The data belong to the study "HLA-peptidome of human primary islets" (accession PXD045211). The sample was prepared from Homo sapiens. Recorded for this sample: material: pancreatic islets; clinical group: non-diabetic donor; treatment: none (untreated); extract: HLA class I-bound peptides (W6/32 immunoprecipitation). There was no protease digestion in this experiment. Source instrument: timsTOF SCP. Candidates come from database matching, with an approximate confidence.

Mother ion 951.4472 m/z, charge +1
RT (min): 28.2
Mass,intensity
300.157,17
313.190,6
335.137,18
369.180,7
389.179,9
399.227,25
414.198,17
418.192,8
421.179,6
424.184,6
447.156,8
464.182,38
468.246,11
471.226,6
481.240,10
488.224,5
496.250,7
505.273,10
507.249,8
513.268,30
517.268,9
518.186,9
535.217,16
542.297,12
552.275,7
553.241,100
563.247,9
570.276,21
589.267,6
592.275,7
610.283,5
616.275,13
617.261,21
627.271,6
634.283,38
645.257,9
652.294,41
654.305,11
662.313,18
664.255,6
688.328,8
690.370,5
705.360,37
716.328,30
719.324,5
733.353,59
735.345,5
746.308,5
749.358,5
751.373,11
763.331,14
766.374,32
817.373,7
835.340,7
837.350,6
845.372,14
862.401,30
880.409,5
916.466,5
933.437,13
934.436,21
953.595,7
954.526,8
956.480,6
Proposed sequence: AEVVNGYEA (very high, 99%)
Modified residues: none
Error: +5.7 ppm
Bond coverage: 7 of 8
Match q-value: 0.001
From protein: Ankyrin repeat domain-containing protein 13A (ANKRD13A, Q8IZ07)
Species: Homo sapiens
Neutral mass: 950.440 Da
Explained peaks: 300.157 = b3, 313.190 = int(VVN), 335.137 = int(NGY), 399.227 = b4, 421.179 = y4-H2O, 464.182 = int(NGYE), 496.250 = b5-NH3, 513.268 = b5, 535.217 = y5-H2O, 552.275 = b6-H2O, 634.283 = y6-H2O, 652.294 = y6, 705.360 = a7, 716.328 = b7-NH3, 733.353 = b7, 751.373 = y7, 845.372 = b8-NH3, 862.401 = b8, 880.409 = y8, 933.437 = precursor-H2O, 934.436 = precursor-NH3